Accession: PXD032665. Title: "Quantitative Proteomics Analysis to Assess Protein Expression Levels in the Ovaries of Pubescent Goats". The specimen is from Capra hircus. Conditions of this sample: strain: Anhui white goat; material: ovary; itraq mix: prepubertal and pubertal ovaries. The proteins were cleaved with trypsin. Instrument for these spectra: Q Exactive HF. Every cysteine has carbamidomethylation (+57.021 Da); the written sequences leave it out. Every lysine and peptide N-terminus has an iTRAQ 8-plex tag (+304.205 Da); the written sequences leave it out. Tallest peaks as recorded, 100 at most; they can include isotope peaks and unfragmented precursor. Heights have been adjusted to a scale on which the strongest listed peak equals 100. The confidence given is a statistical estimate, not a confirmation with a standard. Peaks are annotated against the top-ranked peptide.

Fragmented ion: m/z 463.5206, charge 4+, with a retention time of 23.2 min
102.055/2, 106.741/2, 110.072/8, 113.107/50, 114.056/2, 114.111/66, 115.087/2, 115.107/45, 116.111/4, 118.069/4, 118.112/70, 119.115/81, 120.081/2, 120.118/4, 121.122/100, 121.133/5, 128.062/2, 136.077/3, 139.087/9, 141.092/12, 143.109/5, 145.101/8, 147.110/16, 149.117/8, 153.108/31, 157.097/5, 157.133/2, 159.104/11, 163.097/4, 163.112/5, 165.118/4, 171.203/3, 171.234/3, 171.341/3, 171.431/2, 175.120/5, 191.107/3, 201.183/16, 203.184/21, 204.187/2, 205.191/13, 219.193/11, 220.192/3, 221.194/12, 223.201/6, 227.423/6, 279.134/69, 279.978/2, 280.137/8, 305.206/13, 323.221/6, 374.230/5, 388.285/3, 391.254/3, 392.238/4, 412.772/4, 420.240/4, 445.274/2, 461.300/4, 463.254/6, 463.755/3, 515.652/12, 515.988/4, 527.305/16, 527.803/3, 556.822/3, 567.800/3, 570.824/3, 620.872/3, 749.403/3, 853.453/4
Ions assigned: {"279.134": "y(2) +PY", "392.238": "b(1) +S", "412.772": "b(2)++ +K", "527.305": "b(4)++ +ND", "570.824": "b(5)++ +S", "749.403": "internal-KNDS", "136.077": "imm(Y)", "113.107": "tag reporter", "114.111": "tag reporter", "115.107": "tag reporter", "116.111": "tag reporter", "118.112": "tag reporter", "119.115": "tag reporter", "120.118": "tag reporter", "121.122": "tag reporter", "280.137": "y(2) isotope", "527.803": "b(4)++ isotope"}
Top candidate: SKNDSKPY (good)
Modifications: only the fixed ones
Molecular formula: C61[13C]21H135N20[15N]3O24
Monoisotopic mass: 1850.0666 Da
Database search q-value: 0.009